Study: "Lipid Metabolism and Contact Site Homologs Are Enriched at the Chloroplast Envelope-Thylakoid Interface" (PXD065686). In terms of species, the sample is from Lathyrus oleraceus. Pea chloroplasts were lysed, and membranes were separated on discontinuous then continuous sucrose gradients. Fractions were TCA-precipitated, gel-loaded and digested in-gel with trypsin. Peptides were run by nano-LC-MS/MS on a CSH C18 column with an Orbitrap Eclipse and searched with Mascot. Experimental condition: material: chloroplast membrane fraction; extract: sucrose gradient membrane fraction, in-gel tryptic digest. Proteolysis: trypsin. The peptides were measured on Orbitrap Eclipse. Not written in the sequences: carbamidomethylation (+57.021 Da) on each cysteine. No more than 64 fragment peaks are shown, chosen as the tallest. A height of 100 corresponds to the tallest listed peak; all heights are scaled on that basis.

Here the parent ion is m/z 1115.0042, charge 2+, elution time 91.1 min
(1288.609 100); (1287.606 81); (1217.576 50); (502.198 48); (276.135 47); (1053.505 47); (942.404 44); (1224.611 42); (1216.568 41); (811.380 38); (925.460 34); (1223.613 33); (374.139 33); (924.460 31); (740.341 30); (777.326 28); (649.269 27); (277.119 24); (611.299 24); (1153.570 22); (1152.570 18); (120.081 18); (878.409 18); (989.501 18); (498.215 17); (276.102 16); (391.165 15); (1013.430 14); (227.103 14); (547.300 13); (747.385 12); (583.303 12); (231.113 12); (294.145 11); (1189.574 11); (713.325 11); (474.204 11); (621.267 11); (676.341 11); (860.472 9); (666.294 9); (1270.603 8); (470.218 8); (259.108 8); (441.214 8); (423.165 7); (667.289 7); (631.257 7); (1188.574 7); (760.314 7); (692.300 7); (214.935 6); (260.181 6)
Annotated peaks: 294.145 [y2 +QF]; 441.214 [y3 +F]; 942.404 [y7]; 498.215 [b5]; 611.299 [b6 +L]; 740.341 [b7 +E]; 811.380 [b8 +A]; 924.460 [b9 +L]; 1053.505 [b10 +E]; 1216.568 [b11 +Y]; 1287.606 [b12 +A]; 276.135 [y2-H2O]; 277.119 [y2-NH3]; 878.409 [y7-CH4SO]; 547.300 [b6-CH4SO]; 676.341 [b7-CH4SO]; 747.385 [b8-CH4SO]; 989.501 [b10-CH4SO]; 1152.570 [b11-CH4SO]; 1223.613 [b12-CH4SO]; 470.218 [a5]; 583.303 [a6]; 1188.574 [a11]; 374.139 [int(PEM[+15.9949])]; 502.198 [int(PEM[+15.9949]Q)]; 649.269 [int(PEM[+15.9949]QF)]; 777.326 [int(PEM[+15.9949]QFQ)]; 120.081 [F immonium]; 925.460 [b9 13C]; 1153.570 [b11-CH4SO 13C]; 1217.576 [b11 13C]; 1224.611 [b12-CH4SO 13C]; 1288.609 [b12 13C]
Interpretation: AM[+15.9949]AAHLEALEYAPEM[+15.9949]QFQF
Match confidence: 0.99
Other contenders: none close
Modifications: oxidation on M2 and oxidation on M15
Calculated monoisotopic mass: 2227.9918 Da
Precursor mass error: +0.9 ppm
Share of listed intensity explained: 84%
Cleavages seen: 10 of 18
From protein: cytochrome-b5 reductase (KIW84_032865, A0A9D4XYP2)
Protein's organism: Pisum sativum
Order taken from the database: A1-H5, P13-Q16, Q18-F19